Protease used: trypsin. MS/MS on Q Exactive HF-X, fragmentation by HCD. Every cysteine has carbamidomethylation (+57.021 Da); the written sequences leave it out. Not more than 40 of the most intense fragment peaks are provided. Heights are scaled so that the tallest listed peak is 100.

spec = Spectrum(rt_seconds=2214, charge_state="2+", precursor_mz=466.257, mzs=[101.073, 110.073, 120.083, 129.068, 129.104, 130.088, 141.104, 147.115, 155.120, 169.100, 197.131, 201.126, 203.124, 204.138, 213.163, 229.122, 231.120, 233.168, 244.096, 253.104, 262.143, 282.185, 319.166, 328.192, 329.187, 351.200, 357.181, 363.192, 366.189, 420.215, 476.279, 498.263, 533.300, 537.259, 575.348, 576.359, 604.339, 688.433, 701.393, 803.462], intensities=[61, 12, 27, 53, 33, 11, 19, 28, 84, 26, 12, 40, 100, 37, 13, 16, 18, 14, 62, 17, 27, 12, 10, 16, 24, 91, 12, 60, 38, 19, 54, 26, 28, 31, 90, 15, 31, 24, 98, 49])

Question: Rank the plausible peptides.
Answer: VMPALTDGK - near certain

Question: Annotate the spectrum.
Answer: a2 (203.12) | y7 (701.39) | y7^2+ (351.20) | y2 (204.14) | y1-H2O (129.10) | y6 (604.34) | y1 (147.12) | y5 (533.30) | internal PALTD (498.26) | y4 (420.22) | b2 (231.12) | internal PAL (282.19) | y1-NH3 (130.09) | y3 (319.17)

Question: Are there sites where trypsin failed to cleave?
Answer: Missed sites: 0.

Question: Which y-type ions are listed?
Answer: y1, y2, y3, y4, y5, y6 and y7.